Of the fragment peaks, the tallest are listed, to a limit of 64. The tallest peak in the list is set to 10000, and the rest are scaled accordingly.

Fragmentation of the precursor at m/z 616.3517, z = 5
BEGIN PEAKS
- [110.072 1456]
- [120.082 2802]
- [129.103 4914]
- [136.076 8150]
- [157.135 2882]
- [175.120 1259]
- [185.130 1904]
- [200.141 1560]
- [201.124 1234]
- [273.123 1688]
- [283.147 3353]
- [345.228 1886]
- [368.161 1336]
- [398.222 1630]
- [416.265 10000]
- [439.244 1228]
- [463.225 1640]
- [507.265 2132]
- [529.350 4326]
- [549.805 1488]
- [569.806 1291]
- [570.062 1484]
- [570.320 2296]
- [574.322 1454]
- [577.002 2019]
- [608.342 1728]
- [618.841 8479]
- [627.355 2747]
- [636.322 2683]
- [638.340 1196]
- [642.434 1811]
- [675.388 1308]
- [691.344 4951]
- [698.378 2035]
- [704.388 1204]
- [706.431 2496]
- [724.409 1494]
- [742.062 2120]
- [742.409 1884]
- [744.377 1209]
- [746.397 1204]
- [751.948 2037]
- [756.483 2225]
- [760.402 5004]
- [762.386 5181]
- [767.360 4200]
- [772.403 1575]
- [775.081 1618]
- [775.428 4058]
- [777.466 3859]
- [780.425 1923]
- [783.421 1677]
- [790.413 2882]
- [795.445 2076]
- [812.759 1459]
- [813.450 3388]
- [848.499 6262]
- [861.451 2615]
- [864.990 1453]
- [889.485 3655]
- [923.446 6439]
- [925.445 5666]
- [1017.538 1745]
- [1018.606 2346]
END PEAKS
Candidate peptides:
1. ALKDGLSQHTSITKEEKENLVNLIAVAR [90%]
Modified residues: none | Chemical formula: C133H229N39O44 | Precursor neutral mass: 3076.722 Da
Marked peaks:
110.072 imm. H
157.135 a2
175.120 y1
185.130 b2
345.228 y3
398.222 b8-H2O++
416.265 y4
529.350 y5
569.806 b11++
642.434 y6
756.483 y7
795.445 b8-H2O
812.759 b22+++
813.450 b8
861.451 b16-NH3++

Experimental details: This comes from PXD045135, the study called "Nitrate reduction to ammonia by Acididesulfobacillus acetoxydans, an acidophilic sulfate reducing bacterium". The specimen is from Acididesulfobacillus acetoxydans. The sample: strain: DSM 29876; material: cells; medium: anoxic basal medium with glycerol and yeast extract; time: mid-exponential phase; treatment: nitrate as electron acceptor (20 mM nitrate). Proteins were digested with trypsin. Instrument used: Orbitrap Exploris 480. Fragmentation used: HCD.